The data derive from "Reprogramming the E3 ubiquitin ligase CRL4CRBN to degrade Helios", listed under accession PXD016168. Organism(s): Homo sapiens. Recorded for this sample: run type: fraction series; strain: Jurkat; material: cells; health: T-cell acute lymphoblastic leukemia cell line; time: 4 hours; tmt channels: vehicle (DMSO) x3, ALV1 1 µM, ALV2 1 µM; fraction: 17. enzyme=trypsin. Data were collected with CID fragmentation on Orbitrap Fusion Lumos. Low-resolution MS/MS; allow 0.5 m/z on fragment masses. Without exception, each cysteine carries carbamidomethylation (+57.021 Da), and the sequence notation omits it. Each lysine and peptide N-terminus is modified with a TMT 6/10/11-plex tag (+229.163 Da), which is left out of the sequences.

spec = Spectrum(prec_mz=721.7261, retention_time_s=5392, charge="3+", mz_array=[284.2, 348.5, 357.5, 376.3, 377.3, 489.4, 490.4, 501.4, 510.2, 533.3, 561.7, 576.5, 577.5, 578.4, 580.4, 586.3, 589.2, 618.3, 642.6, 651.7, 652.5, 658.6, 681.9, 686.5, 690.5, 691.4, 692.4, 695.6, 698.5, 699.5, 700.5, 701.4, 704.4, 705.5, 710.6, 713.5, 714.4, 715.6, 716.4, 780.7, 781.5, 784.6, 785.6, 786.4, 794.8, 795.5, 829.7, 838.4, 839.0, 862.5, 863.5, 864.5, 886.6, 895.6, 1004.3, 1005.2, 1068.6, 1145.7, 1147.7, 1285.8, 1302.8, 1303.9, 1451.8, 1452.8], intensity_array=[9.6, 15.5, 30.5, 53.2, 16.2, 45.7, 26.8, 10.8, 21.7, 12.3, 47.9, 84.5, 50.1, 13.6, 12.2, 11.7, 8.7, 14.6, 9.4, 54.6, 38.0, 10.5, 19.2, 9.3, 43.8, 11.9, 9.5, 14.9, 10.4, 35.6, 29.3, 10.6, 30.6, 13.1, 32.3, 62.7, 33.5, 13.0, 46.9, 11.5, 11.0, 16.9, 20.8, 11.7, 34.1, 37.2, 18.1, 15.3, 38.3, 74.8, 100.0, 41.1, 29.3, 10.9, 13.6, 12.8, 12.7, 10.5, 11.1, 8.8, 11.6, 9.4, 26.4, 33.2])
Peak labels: 376.3 [y1+], 489.4 [y2+], 576.5 [y3+], 713.5 [y4+], 357.5 [y4++], 784.6 [y5+], 510.2 [y7++], 1147.7 [y8+], 651.7 [y10++], 586.3 [b3+], 699.5 [b4+], 862.5 [b5+], 1145.7 [b8+], 690.5 [b10++], 794.8 [b12++], 838.4 [b13++], 642.6 [y10-H2O++], 785.6 [b12-H2O++], 377.3 [y1+ isotope], 714.4 [y4+ isotope]
Top candidate: NNQLYPGESFAHSIK, 99%
Mods: only the fixed ones; Molecular formula: C92[13C]8H153N23[15N]2O28; Intensity explained: 42%; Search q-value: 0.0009; Taxon: Homo sapiens; Order not fixed by the main ion series: N1-Q3, P6-G7, S9-F10